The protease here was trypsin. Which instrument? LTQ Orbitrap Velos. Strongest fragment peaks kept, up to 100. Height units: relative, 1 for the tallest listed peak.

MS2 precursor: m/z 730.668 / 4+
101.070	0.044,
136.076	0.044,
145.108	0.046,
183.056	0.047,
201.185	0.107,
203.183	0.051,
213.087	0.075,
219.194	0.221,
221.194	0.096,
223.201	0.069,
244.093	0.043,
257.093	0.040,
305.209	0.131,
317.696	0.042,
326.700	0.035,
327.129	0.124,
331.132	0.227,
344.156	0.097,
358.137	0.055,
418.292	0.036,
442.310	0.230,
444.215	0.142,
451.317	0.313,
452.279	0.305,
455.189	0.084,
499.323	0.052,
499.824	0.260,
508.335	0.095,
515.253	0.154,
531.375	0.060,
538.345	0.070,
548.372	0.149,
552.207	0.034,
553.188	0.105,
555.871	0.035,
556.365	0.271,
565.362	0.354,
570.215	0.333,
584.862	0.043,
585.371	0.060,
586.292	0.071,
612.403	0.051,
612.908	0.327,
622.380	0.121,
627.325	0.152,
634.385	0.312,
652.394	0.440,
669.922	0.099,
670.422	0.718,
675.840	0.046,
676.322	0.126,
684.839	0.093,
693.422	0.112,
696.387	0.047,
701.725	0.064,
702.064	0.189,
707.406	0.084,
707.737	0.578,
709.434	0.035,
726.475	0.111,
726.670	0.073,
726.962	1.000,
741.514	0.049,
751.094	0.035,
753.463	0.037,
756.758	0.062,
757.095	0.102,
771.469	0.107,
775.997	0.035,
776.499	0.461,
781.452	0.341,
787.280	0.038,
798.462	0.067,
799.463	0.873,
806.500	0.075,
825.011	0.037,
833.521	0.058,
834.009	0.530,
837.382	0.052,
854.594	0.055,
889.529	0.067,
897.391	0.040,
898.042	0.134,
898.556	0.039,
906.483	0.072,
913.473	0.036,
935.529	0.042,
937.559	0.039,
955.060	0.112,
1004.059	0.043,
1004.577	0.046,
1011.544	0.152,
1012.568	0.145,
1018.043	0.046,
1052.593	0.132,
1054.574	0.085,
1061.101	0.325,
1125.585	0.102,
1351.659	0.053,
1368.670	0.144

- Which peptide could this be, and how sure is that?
  [iTRAQ8plex]-FISFPDNQDVLDLIDK[iTRAQ8plex]K[iTRAQ8plex]
Probability: 99%

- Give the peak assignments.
  immonium Q 101.070; int. PD 213.087; int. QD 244.093; intact tag 305.209; int. PDN 327.129; int. DNQ 358.137; y2++ 442.310; y1 451.317; b1 452.279; int. PDNQ 455.189; y3++ 499.824; y4++ 556.365; b2 565.362; int. PDNQD 570.215; y5++ 612.908; b3-H2O 634.385; b3 652.394; y6++ 670.422; y13+++ 707.737; y7++ 726.962; y14+++ 756.758; y14+++ isotope 757.095; a4 771.469; y8++ 776.499; b4-H2O 781.452; b4 799.463; y9-H2O++ 825.011; y9++ 834.009; y10-NH3++ 889.529; y10++ 898.042; y11++ 955.060; y12-NH3++ 1004.059; b6 1011.544; y12++ 1012.568; y13-NH3++ 1052.593; y13++ 1061.101; b7 1125.585; b9 1368.670

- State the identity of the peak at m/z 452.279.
  m/z 452.279 represents b1, namely the first residue (F), charge 1+.

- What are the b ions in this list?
  b1, b2, b3, b4, b6, b7 and b9.

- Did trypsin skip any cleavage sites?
  Yes: after K16 (1 in all).

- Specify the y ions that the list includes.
  y1, y2, y3, y4, y5, y6, y7, y8, y9, y10, y11, y12, y13 and y14.